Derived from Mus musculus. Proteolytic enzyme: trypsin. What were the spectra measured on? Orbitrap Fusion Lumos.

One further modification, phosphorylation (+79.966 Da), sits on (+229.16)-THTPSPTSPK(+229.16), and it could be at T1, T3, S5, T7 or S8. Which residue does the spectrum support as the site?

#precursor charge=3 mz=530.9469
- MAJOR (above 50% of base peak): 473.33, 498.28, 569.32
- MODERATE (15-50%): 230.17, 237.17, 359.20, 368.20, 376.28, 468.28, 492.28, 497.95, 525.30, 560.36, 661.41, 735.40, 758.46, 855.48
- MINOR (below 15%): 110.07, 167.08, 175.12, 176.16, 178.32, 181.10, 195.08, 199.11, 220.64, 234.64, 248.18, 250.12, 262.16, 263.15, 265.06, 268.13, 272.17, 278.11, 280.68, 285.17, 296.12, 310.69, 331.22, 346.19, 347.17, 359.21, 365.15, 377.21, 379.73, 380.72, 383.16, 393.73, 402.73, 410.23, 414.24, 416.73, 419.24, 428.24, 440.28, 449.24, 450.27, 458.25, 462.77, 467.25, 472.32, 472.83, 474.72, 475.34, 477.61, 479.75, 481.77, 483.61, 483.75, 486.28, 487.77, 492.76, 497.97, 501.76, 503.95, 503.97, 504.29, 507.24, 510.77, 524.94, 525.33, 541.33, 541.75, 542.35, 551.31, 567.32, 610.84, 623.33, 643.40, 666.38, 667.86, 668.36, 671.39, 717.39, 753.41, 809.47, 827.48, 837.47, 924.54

Judged by b3^2 at 285.17, b3 at 569.32 and b4 at 666.38, the fit is to S5 and not to T3. S5, not T7, is consistent with y5^2 at 379.73, y4 at 661.41 and y5 at 758.46. Fits S5, not S8: y3 at 560.36, y4 at 661.41 and y5 at 758.46. The modification lies on S5, hence (+229.16)-THTPS(+79.97)PTSPK(+229.16).

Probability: 99%
Matched peaks:
376.28,y1
473.33,y2
237.17,y2^2
560.36,y3
280.68,y3^2
661.41,y4
758.46,y5
379.73,y5^2
331.22,b1
468.28,b2
234.64,b2^2
569.32,b3
285.17,b3^2
666.38,b4
542.35,y3-H2O
272.17,y3-NH3^2
643.40,y4-H2O
827.48,y6-H3PO4
414.24,y6-H3PO4^2
924.54,y7-H3PO4
462.77,y7-H3PO4^2
450.27,b2-H2O
551.31,b3-H2O
735.40,b5-H3PO4
368.20,b5-H3PO4^2
416.73,b6-H3PO4^2
467.25,b7-H3PO4^2
507.24,b7-H2O^2
510.77,b8-H3PO4^2
440.28,a2
541.33,a3
498.28,precursor-H3PO4^3
524.94,precursor-H2O^3
181.10,TP-H2O internal
199.11,TP internal
265.06,PS(+79.97) internal
110.07,immonium H
230.17,intact tag